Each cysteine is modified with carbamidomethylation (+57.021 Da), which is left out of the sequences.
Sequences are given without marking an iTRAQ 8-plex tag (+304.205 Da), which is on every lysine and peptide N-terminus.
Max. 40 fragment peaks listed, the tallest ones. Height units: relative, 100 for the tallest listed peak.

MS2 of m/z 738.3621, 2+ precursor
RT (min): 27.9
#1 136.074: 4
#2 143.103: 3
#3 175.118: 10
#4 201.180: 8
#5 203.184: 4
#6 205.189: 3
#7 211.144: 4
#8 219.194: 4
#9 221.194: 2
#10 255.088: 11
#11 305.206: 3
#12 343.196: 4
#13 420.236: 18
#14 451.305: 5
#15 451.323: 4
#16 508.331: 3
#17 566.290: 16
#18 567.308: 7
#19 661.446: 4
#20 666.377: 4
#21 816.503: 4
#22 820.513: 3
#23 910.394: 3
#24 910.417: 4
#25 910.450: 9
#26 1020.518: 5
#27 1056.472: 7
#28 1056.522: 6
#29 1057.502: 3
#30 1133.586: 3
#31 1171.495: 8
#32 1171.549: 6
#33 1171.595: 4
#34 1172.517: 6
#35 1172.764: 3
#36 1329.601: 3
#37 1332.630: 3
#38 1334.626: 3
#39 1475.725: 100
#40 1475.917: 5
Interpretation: DFVEDLYDR
Probability: 99%
Modified residues: only the fixed ones; Molecular formula: C59[13C]7H98N15[15N]O22; Precursor mass error: -10.2 ppm; Explained intensity: 54%; Measured neutral mass: 1474.710 Da; Residues the ladder does not order: E4-D5, L6-D8
Peak assignments:
- 136.07: Y immonium
- 175.12: y1
- 420.24: b1
- 566.29: y4
- 567.31: b2
- 666.38: b3
- 910.45: b5
- 1475.73: parent

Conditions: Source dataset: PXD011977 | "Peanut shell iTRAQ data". In terms of species, the sample is from Arachis hypogaea. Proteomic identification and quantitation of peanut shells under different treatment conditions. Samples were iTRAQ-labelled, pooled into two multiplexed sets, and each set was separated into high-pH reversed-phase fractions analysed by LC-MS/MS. Sample details: run type: fraction series; material: shell; extract: high-pH reversed-phase peptide fraction; itraq channels: mixed treatment conditions. Digest: trypsin. Spectrometer: TripleTOF 5600.